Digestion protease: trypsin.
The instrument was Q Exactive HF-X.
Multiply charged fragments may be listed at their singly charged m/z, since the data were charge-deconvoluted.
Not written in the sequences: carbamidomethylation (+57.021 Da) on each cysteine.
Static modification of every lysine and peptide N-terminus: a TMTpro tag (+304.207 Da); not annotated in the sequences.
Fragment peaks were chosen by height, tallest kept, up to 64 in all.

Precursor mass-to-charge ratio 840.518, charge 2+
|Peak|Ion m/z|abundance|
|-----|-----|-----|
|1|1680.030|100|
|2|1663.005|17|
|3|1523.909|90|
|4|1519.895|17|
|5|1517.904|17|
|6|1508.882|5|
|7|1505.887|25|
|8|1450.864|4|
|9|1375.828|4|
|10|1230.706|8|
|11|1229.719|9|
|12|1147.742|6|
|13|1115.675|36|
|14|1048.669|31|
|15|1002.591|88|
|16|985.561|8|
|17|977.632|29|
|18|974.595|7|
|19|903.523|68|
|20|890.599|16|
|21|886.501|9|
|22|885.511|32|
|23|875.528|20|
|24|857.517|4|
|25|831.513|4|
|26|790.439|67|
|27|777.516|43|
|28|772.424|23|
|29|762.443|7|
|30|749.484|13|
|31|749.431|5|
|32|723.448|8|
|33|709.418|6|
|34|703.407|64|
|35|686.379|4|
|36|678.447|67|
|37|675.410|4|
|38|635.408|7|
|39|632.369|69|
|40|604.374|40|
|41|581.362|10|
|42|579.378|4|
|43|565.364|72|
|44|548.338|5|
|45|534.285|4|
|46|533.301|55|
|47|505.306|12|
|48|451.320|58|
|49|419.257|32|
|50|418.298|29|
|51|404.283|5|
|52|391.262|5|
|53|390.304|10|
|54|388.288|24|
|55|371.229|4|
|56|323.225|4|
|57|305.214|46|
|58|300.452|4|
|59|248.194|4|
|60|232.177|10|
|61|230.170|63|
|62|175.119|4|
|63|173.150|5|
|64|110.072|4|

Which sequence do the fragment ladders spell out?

Precursor m/z 840.518 at 2+ works out to 1679.021 Da neutral mass.

y series (read from the C-terminus; start 19.018, water plus a proton):
y1 451.320: +432.302 = K(+304.21)
y2 565.364: +114.044 = N
y3 678.447: +113.083 = L/I
y4 777.516: +99.069 = V
y5 890.599: +113.083 = L/I
y6 977.632: +87.033 = S
y7 1048.669: +71.037 = A
y8 1147.742: +99.073 = V
The whole peptide (MH+) lies 532.29 above the last y ion, matching maybe M + P, or N + N, after taking off the terminal +304.21; order not shown

b series (read from the N-terminus; start 1.007, a proton):
b1 419.257: +418.250 = N with the terminal +304.21
b2 533.301: +114.044 = N
b3 632.369: +99.068 = V
b4 703.407: +71.038 = A
b5 790.439: +87.032 = S
b6 903.523: +113.084 = L/I
b7 1002.591: +99.068 = V
b8 1115.675: +113.084 = L/I
b9 1229.719: +114.044 = N
Delta mass, final b ion to full peptide (MH+ minus water): 432.30 = K(+304.21)

The peptide comes out as NNVASLVINK, calculated mass 1679.023 Da. The steps do not tell L from I, so the letters chosen there are not shown by the ladders.

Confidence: 99%
Fragment annotation: whole tag (305.214) | VASL internal (371.229) | a1 (391.262) | b1 (419.257) | y1 (451.320) | a2 (505.306) | b2 (533.301) | y2-NH3 (548.338) | y2 (565.364) | a3 (604.374) | b3 (632.369) | a4 (675.410) | y3 (678.447) | b4-NH3 (686.379) | b4 (703.407) | a5 (762.443) | b5-H2O (772.424) | y4 (777.516) | b5 (790.439) | prec-H2O++ (831.513) | a6 (875.528) | b6-H2O (885.511) | b6-NH3 (886.501) | y5 (890.599) | b6 (903.523) | a7 (974.595) | y6 (977.632) | b7-NH3 (985.561) | b7 (1002.591) | y7 (1048.669) | b8 (1115.675) | y8 (1147.742) | b9 (1229.719) | prec (1680.030)